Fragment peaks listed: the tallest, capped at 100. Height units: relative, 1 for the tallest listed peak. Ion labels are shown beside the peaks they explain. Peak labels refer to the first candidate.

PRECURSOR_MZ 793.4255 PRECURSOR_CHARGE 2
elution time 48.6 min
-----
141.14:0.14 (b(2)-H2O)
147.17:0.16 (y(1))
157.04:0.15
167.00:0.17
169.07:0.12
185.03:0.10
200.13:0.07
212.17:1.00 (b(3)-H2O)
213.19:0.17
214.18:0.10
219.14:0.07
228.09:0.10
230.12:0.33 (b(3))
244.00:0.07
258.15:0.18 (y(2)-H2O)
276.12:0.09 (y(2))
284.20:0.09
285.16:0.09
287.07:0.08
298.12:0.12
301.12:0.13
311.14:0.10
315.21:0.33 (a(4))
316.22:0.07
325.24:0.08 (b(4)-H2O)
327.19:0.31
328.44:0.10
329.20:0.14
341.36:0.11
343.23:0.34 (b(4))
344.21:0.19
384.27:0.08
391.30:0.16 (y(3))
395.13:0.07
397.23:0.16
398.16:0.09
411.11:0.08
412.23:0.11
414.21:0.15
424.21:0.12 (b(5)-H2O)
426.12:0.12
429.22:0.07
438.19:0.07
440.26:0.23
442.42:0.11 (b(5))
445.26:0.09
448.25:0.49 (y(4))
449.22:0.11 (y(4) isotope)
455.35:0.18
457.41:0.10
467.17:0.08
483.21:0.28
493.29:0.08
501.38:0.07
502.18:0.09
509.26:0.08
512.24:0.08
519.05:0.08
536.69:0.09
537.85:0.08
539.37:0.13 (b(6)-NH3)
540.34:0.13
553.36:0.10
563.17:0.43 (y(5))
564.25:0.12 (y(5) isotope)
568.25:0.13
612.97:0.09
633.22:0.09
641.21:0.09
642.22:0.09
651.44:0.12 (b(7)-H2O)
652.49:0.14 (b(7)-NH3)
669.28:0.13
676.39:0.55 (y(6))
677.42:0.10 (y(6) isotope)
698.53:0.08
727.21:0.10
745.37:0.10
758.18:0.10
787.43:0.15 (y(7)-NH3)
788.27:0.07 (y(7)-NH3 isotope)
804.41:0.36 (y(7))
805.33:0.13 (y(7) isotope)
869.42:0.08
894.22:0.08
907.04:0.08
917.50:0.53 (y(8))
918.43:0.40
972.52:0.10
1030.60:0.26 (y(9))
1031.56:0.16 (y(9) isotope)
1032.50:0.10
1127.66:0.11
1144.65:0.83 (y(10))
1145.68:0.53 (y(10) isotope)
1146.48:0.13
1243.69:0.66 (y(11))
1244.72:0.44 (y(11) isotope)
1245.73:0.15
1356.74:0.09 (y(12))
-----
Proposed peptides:
1) GTAIVNLLQLDGDEK (confidence 0.99)
Mods: none; Theoretical neutral mass: 1584.8359 Da; Mass error: +0.3 ppm; Matched intensity: 55%; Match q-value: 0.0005; Protein: DNA gyrase subunit A (gyrA, B8I2A6); Protein positions: 589-603; Taxon: Ruminiclostridium cellulolyticum; Residues whose order the peaks leave open: G1-A3

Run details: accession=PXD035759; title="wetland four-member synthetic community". Sample details: organism: Ruminiclostridium cellulolyticum + Desulfovibrio vulgaris + Methanospirillum hungatei + Methanosaeta concilii; strain: H10 + Hildenborough + JF-1 + GP6; material: cells (quad-culture cell pellet); medium: modified VM medium with 10 g/L cellulose. The digest was prepared with trypsin. Run on LTQ Orbitrap Elite, fragmented with HCD. Fragment tolerance: 0.5 m/z.